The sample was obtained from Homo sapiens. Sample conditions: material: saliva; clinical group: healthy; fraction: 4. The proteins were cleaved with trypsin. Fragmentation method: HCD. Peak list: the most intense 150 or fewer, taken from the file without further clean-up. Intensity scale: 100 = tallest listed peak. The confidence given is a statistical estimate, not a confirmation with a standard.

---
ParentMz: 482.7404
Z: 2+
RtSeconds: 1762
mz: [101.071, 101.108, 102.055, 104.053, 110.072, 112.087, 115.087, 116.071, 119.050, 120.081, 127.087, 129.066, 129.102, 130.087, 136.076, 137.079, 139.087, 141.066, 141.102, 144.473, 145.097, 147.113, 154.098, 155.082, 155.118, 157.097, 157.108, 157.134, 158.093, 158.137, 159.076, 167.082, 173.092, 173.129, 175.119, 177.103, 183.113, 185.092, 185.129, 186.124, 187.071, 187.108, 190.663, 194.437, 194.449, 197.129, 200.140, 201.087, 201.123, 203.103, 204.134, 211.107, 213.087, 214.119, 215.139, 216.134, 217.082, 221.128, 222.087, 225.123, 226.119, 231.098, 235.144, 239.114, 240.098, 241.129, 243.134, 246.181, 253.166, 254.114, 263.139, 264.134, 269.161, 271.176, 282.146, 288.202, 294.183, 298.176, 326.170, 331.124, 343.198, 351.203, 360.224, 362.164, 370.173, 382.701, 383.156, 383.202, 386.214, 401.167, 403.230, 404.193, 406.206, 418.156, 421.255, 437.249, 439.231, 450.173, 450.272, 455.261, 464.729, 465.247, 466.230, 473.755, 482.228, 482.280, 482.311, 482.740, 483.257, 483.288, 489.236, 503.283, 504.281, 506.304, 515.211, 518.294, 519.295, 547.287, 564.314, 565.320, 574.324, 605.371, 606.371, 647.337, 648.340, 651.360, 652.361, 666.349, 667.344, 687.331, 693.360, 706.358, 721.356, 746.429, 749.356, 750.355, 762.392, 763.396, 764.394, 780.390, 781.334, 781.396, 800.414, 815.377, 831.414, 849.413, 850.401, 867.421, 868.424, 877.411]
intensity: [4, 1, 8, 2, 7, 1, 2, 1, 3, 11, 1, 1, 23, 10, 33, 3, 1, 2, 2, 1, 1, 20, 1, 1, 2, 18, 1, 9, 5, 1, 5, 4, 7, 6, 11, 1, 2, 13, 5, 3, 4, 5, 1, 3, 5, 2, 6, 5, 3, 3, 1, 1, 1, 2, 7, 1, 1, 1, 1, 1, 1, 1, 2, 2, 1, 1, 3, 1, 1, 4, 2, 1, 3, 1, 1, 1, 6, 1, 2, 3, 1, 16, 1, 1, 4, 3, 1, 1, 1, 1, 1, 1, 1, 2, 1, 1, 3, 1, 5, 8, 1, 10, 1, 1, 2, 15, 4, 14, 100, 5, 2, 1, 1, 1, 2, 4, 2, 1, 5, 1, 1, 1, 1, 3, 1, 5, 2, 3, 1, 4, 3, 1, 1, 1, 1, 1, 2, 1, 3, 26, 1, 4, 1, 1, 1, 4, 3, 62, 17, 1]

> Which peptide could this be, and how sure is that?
{"PSSENVGFK": "very high, 99%"}

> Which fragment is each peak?
147.113 y1
294.183 y2
351.203 y3
450.272 y4
564.314 y5
693.360 y6
780.390 y7
867.421 y8
185.092 b2
401.167 b4
515.211 b5
129.102 y1-H2O
130.087 y1-NH3
547.287 y5-NH3
849.413 y8-H2O
850.401 y8-NH3
167.082 b2-H2O
254.114 b3-H2O
383.156 b4-H2O
157.097 a2
482.740 precursor 2+
186.124 int(NV-CO)
214.119 int(NV)
217.082 int(SE)
331.124 int(SEN)
418.156 int(SSEN)
101.108 Imm-K
102.055 Imm-E
120.081 Imm-F
565.320 y5 isotope
781.396 y7 isotope
868.424 y8 isotope

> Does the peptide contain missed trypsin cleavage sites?
It has none.

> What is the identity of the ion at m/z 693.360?
For m/z 693.360, the assignment is y6: the last 6 residues (ENVGFK), charge 1+.

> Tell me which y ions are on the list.
y1, y2, y3, y4, y5, y6, y7 and y8.